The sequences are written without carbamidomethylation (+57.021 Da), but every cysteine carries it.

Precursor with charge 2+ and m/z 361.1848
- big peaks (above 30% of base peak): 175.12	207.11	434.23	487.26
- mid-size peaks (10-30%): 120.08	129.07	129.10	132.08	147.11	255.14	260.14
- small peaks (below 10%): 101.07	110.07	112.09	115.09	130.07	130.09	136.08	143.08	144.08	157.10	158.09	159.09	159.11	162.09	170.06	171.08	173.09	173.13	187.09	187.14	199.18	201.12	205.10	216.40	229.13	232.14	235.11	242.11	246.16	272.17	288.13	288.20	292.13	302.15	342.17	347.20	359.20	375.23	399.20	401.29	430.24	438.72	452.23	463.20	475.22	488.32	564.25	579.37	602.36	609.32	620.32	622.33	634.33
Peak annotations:
ion	m/z
y1 +R	175.12
y2 +P	272.17
y3 +S	359.20
y4 +A	430.24
y5 +G	487.26
y6 +F	634.33
b2 +SF	235.11
b3 +G	292.13
y1-NH3	158.09
y2-NH3	255.14
y3-NH3	342.17
a2	207.11
int(GA-CO)	101.07
int(GA)	129.07
int(FG)	205.10
Imm-R-NH3	112.09
Imm-F	120.08
Best hit: SFGASPR
Confidence: confident, 99%
Chemical formula: C31H48N10O10 | Theoretical neutral mass: 720.3555 Da | Error: -0.6 ppm | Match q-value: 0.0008 | Observed mass: 720.355 Da | Stretches of unproven order: none

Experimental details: Digestion was done with trypsin. The instrument used was Q Exactive HF.